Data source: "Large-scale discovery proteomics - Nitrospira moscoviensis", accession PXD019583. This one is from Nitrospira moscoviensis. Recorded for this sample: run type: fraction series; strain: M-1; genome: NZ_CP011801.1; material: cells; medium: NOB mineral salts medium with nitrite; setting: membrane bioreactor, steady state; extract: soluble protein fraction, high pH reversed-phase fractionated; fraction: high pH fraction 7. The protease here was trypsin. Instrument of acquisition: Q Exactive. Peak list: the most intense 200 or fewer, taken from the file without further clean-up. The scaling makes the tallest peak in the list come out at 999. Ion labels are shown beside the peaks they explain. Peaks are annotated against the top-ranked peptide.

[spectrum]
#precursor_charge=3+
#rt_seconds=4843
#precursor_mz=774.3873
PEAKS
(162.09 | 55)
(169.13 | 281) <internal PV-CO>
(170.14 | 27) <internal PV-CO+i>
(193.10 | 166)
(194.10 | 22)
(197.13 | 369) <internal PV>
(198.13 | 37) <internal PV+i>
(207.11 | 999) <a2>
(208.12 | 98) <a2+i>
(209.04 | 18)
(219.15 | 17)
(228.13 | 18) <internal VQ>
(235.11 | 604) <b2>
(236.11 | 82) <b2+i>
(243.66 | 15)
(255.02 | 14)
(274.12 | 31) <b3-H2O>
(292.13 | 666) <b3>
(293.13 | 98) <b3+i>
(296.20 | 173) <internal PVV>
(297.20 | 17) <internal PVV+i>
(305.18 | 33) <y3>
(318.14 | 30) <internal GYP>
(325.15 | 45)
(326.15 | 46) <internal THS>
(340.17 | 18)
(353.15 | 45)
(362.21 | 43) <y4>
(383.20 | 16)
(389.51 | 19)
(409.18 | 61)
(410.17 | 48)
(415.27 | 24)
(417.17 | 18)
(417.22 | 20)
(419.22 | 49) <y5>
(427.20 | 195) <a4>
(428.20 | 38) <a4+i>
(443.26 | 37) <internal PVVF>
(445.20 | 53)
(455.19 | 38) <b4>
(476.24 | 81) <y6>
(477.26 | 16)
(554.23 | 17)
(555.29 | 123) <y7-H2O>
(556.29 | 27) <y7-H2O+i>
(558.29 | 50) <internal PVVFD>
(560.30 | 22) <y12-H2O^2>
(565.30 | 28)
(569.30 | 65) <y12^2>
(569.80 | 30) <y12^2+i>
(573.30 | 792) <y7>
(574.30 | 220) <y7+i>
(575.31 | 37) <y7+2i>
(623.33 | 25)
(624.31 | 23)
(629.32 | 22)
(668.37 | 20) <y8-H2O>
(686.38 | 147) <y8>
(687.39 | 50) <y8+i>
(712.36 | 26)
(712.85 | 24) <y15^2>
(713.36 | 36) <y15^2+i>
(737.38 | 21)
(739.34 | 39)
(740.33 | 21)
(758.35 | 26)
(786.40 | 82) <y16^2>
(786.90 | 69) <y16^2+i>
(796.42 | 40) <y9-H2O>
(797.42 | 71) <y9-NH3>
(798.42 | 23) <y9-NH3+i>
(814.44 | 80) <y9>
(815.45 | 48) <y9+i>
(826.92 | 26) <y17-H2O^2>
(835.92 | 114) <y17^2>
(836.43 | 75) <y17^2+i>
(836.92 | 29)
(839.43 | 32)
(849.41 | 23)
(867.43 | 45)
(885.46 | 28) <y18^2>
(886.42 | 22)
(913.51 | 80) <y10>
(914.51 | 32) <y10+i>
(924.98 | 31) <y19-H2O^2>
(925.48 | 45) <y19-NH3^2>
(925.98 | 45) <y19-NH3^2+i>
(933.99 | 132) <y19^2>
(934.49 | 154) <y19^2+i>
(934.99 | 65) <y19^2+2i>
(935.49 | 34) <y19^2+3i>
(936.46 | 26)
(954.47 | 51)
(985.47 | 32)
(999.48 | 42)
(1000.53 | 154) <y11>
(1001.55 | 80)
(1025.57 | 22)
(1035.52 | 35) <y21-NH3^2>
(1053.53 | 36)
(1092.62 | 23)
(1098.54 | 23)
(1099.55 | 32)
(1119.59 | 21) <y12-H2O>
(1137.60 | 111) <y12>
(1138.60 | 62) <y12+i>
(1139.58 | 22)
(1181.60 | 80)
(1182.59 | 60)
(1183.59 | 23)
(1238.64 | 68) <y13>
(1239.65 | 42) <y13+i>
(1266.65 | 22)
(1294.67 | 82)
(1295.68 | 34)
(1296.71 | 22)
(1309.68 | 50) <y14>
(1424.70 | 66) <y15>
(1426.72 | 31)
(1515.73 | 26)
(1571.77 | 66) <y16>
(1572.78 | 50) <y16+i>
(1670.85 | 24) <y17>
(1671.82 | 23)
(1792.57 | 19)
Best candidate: SFGYPVVFDATHSVQLPGGGGTK
P(correct): 99%
Modifications: none
Formula: C106H157N27O32
Monoisotopic mass: 2320.1488 Da
Error: -3.8 ppm
Bond coverage: 19 of 22
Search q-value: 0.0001